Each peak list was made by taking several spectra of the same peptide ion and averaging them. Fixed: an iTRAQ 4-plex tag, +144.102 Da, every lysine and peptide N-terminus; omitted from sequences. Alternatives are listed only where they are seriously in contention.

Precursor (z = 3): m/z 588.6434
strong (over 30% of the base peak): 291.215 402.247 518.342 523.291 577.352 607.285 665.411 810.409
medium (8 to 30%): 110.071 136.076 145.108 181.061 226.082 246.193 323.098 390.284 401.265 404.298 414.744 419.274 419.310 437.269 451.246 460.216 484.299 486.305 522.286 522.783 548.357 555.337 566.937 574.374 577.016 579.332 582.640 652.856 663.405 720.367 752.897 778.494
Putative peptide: DAEFLSEGAQAGLRR
Certainty: 0.90
Calculated monoisotopic mass: 1762.9084 Da
Matched intensity: 26%
Bond coverage: 5 of 14
Peak assignments: 145.108: whole tag, 414.744: y8 2+, 460.216: b3, 484.299: y4-NH3, 522.783: y10 2+, 555.337: y5-NH3, 582.640: p-H2O 3+, 607.285: b4, 652.856: y12 2+, 720.367: b5, 752.897: y14 2+

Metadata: The specimen is from Plasmodium falciparum. MS/MS fragmentation: HCD.